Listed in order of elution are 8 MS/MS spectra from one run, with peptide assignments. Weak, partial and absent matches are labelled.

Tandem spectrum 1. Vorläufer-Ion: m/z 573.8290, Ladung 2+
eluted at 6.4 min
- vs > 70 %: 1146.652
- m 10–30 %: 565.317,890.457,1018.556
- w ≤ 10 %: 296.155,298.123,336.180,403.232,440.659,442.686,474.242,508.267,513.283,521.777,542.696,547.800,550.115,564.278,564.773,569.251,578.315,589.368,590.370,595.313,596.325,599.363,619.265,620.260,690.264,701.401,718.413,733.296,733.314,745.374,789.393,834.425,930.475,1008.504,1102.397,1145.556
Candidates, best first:
  KKGDESLLTR 75%
Measured neutral mass: 1145.643 Da
Annotation: {"589.368": "y(5)", "718.413": "y(6)", "890.457": "y(8)", "1018.556": "y(9)", "565.317": "p-NH3++", "1146.652": "p"}

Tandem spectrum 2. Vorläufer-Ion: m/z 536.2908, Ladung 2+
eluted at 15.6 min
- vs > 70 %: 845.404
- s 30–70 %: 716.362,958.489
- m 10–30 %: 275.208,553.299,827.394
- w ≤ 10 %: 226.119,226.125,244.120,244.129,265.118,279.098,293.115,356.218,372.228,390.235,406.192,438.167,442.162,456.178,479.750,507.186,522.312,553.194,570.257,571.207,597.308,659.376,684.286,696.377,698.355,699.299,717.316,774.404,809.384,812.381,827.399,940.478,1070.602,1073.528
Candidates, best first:
  IIEYYDKK 98%
PTMs: none; Precursor error: +2.1 ppm; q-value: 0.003; Measured neutral mass: 1070.567 Da; Order taken from the database: none
Annotation: {"275.208": "y(2)", "390.235": "y(3)", "553.299": "y(4)", "716.362": "y(5)", "845.404": "y(6)", "958.489": "y(7)", "479.750": "y(7)++", "356.218": "b(3)", "372.228": "y(3)-H2O", "698.355": "y(5)-H2O", "827.394": "y(6)-H2O", "940.478": "y(7)-H2O", "244.129": "DK internal", "265.118": "EY-CO internal", "279.098": "YD internal", "293.115": "EY internal", "438.167": "EYY-H2O internal", "442.162": "YYD internal", "456.178": "EYY internal", "570.257": "YYDK internal", "571.207": "EYYD internal"}

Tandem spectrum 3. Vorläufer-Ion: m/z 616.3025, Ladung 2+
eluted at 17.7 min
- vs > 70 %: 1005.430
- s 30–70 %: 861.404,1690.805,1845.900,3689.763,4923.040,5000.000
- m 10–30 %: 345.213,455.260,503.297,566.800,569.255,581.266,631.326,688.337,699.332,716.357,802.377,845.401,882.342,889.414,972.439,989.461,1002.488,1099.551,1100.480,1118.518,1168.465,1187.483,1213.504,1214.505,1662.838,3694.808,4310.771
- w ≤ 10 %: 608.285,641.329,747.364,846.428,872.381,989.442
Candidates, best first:
  LLC(cam)EQDQPTK 98%
PTMs: carbamidomethylation on C3; Precursor error: -0.8 ppm; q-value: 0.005; Measured neutral mass: 1230.590 Da; Order taken from the database: Q5-Q7, P8-K10
Annotation: {"345.213": "y(3)", "716.357": "y(6)", "845.401": "y(7)", "1005.430": "y(8)", "1118.518": "y(9)", "455.260": "y(4)-H2O", "699.332": "y(6)-NH3"}

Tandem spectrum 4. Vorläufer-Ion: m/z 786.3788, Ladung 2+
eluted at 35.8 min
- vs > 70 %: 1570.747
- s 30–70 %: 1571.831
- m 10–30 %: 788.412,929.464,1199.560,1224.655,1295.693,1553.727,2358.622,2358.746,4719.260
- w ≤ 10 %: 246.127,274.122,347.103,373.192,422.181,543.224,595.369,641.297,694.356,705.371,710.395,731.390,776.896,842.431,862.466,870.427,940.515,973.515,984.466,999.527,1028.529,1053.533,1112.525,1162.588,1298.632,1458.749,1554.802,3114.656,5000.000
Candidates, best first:
  C(cam)LVSQNC(cam)DGLHLR 90%
PTMs: carbamidomethylation on C1 and carbamidomethylation on C7; Precursor error: +5.5 ppm; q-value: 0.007; Measured neutral mass: 1570.743 Da; Order taken from the database: C1-L2, G9-R13
Annotation: {"595.369": "y(5)", "710.395": "y(6)", "870.427": "y(7)", "984.466": "y(8)", "1112.525": "y(9)", "1199.560": "y(10)", "1298.632": "y(11)", "274.122": "b(2)", "373.192": "b(3)", "641.297": "y(11)-NH3++", "246.127": "a(2)"}
Likely co-fragmented peptide: C(cam)DAPVVSHGLLC(cam)SR [z=2] - b(3) 347.103, y(3) 422.181, b(5) 543.224, y(6) 705.371, y(7) 842.431, y(8) 929.464, y(9) 1028.529, y(11) 1224.655, y(12) 1295.693

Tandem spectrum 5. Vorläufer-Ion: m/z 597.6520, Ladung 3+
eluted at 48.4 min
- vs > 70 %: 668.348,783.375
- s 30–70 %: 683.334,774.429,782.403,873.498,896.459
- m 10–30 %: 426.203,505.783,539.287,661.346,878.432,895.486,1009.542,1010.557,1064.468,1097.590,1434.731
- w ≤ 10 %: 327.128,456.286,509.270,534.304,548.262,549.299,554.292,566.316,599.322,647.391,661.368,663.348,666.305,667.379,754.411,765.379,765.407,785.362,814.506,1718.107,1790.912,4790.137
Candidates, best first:
  DIKPDNVLLDGEGHIR 90%
PTMs: none; Precursor error: +1.1 ppm; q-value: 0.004; Measured neutral mass: 1789.934 Da; Order taken from the database: D1-K3, P4-N6, G11-R16
Annotation: {"668.348": "y(6)", "783.375": "y(7)", "896.459": "y(8)", "1009.542": "y(9)", "1434.731": "y(13)", "683.334": "b(6)", "782.403": "b(7)", "895.486": "b(8)", "666.305": "b(6)-NH3", "765.379": "b(7)-NH3", "754.411": "a(7)", "327.128": "PDN internal"}

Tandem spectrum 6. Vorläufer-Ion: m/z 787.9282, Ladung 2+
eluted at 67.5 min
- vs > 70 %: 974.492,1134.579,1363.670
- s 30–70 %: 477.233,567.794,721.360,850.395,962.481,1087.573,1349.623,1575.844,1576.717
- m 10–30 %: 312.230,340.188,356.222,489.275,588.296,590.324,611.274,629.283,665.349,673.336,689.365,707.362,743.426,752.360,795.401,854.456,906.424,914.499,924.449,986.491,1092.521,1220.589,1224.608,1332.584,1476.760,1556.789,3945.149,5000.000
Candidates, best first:
  VVIEPIELTQDYR 85%
PTMs: none; Precursor error: +4.2 ppm; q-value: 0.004; Measured neutral mass: 1573.842 Da; Order taken from the database: V1-I3, P5-I6, L8-R13
Annotation: {"795.401": "y(6)", "924.449": "y(7)", "1134.579": "y(9)", "567.794": "y(9)++", "312.230": "b(3)"}
Likely co-fragmented peptide: LIEQELEMISQDK [z=2] - y(4) 477.233, y(6) 721.360, y(7) 850.395, b(8) 986.491, y(9) 1092.521, y(10) 1220.589, y(11) 1349.623

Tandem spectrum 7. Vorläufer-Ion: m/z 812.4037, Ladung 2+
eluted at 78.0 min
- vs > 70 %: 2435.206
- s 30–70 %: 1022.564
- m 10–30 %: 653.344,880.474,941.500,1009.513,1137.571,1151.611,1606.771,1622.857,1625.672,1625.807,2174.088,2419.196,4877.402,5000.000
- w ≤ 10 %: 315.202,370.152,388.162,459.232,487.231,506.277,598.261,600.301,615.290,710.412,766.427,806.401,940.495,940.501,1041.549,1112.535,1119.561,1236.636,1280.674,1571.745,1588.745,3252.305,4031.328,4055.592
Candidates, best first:
  WSNVQENIFSMIR 70%
  WSNVQENIFAM(ox)IR 25%
More than one peptide fits the precursor and some of the fragments.
Measured neutral mass: 1622.793 Da
Annotation (first sequence): {"506.277": "y(4)", "653.344": "y(5)", "766.427": "y(6)", "880.474": "y(7)", "1009.513": "y(8)", "1137.571": "y(9)", "1236.636": "y(10)", "388.162": "b(3)", "487.231": "b(4)", "615.290": "b(5)", "1119.561": "y(9)-H2O", "370.152": "b(3)-H2O", "598.261": "b(5)-NH3", "459.232": "a(4)"}

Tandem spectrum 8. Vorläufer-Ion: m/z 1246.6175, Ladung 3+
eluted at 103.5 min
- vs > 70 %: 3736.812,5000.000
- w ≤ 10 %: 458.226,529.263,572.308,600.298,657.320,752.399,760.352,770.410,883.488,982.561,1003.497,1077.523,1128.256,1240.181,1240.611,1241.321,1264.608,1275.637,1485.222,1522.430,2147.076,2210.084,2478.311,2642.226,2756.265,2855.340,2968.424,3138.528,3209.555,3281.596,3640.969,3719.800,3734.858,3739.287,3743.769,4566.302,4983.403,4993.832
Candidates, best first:
  GSDVIGAGLLVNDWMGFC(cam)GLDTTAHEISVIESVFK 55%
  GSDVVAAGLLVNDWMGFC(cam)GLDTTAHEISVIESVFK 35%
More than one peptide fits the precursor and some of the fragments.
Measured neutral mass: 3736.831 Da
Annotation (first sequence): {"1003.497": "y(18)++", "2210.084": "y(20)", "2642.226": "y(23)", "2756.265": "y(24)", "2855.340": "y(25)", "2968.424": "y(26)", "3138.528": "y(28)", "3209.555": "y(29)", "529.263": "b(6)", "600.298": "b(7)", "657.320": "b(8)", "770.410": "b(9)", "883.488": "b(10)", "982.561": "b(11)", "752.399": "b(9)-H2O", "1240.611": "p-H2O+++"}

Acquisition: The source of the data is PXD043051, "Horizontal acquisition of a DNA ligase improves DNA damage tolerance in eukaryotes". The sample derives from Adineta vaga. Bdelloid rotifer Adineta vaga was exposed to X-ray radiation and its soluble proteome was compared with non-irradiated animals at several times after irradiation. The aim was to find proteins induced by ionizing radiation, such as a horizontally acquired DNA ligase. Sample details: material: whole animal soluble protein extract. The proteins underwent trypsin digestion. MS used: timsTOF Pro.